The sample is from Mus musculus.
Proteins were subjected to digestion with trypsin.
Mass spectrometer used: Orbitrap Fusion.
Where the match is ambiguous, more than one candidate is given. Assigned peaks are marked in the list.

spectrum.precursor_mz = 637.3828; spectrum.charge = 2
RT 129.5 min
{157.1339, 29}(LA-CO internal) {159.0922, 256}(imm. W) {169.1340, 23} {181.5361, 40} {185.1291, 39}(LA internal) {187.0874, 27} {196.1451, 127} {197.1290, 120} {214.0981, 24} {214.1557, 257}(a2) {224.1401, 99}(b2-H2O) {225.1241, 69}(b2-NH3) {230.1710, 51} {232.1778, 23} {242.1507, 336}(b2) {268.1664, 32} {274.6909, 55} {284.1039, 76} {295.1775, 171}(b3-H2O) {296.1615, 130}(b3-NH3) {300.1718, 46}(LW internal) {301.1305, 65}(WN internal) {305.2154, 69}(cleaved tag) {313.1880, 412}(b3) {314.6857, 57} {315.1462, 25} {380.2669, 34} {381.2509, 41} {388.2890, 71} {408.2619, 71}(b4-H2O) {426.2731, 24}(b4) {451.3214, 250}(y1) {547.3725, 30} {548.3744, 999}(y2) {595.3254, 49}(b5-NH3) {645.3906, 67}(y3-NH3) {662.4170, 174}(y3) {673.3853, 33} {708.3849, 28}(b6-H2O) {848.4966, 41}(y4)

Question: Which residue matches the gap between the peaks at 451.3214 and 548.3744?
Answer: Observed difference: 97.0530. Matching residue: proline (P). Residue mass: 97.0528.

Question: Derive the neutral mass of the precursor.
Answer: 1272.751 Da; that is (m/z − 1.00728) times 2.

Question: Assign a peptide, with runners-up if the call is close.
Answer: QLALWNPK(+304.21) (secure)

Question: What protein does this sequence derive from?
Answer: Coronin-1C (Coro1c, Q9WUM4), residues 244 to 251.

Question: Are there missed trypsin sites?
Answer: None present.

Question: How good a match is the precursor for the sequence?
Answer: The mass error is -0.4 ppm, as the calculated m/z is 637.3830.

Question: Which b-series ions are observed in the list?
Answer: b2, b3 and b4.